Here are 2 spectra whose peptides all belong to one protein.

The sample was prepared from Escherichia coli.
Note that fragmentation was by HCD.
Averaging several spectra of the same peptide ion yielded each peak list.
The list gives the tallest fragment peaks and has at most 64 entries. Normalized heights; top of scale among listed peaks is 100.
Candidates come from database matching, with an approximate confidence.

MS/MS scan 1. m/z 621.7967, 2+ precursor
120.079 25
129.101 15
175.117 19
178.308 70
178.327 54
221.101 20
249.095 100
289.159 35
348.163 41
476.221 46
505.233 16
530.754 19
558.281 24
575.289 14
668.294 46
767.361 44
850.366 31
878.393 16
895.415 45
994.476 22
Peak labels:
y1: 175.117
a2: 221.101
b2: 249.095
y2: 289.159
b3: 348.163
b4: 476.221
y4: 505.233
b5: 575.289
y5: 668.294
y6: 767.361
y7-NH3: 878.393
y7: 895.415
y8: 994.476
Top hit: Q[-17.0265]HVQVYTDNR (0.99)

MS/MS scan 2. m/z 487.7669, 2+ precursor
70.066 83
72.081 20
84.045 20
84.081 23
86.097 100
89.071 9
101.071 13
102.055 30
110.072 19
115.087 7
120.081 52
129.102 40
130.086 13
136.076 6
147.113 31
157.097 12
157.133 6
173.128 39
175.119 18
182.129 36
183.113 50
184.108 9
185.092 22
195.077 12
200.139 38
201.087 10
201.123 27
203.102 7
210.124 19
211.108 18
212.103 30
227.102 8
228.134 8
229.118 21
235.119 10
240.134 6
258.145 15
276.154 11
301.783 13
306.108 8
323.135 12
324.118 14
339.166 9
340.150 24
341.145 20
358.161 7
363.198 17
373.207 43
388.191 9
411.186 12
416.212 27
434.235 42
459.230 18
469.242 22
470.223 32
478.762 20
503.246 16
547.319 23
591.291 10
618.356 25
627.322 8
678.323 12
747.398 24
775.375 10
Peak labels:
imm V: 72.081
imm E-H2O: 84.045
imm L/I: 86.097
a1: 101.071
imm E: 102.055
y1: 175.119
a2: 200.139
b2-H2O: 210.124
b2-NH3: 211.108
b2: 228.134
b3-H2O: 339.166
b3-NH3: 340.150
y3: 363.198
int. LAST: 373.207
b4-NH3: 411.186
y4: 434.235
precursor-H2O^2: 478.762
y5: 547.319
y6: 618.356
y7: 747.398
Top hit: QVEALASTR (0.99)

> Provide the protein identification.
Multifunctional conjugation protein TraI (traI, P14565).